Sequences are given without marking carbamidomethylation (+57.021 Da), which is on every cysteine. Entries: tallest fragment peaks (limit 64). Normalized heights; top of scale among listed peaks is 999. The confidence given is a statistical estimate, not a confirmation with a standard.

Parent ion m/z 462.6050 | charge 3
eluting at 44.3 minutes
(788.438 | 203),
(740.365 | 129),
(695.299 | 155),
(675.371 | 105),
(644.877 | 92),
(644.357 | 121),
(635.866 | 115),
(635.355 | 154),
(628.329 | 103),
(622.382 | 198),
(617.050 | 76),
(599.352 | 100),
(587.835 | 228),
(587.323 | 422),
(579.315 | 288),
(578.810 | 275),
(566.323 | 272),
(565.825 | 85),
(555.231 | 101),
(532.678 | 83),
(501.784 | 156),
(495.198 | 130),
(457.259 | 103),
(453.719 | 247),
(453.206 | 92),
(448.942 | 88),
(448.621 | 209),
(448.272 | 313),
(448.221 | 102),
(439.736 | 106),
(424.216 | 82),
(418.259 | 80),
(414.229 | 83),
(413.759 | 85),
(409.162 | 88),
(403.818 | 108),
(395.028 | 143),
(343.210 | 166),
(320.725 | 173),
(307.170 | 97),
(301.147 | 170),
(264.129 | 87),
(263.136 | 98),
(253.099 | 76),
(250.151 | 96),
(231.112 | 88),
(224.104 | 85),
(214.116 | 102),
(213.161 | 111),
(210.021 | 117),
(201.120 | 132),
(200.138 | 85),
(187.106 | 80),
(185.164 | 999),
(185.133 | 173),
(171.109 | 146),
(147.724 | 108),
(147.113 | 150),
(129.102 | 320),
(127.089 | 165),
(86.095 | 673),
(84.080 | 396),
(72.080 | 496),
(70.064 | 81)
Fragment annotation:
| m/z | ion |
|---|---|
| 147.113 | y1 |
| 675.371 | y6 |
| 788.438 | y7 |
| 501.784 | y9++ |
| 587.323 | y10++ |
| 213.161 | b2 |
| 250.151 | b4++ |
| 129.102 | y1-H2O |
| 578.810 | y10-NH3++ |
| 635.355 | y11-NH3++ |
| 185.164 | a2 |
| 72.080 | immonium V |
| 84.080 | immonium K-NH3 |
| 86.095 | immonium L/I |
| 579.315 | y10-NH3++ iso1 |
Match: VIK(carb)DVLGDKVEK (prob. 85%); else none of these (prob. 15%)
Modified residues: carbamylation on K3
Calculated mass: 1384.7926 Da
Mass error: +0.4 ppm
Explained intensity: 44%
Backbone bonds with an ion: 6 of 11
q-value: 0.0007
Protein match: Heat shock cognate protein 80 (L484_020213, W9RXY8)
Protein positions: 545-556
Neutral mass: 1384.793 Da
Residues whose order the peaks leave open: V1-I2, G7-E11

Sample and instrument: Sampled organism(s): Morus alba. The peptides come from proteins digested with trypsin. Fragmentation by CID; spectra measured on 6550 iFunnel Q-TOF LC/MS.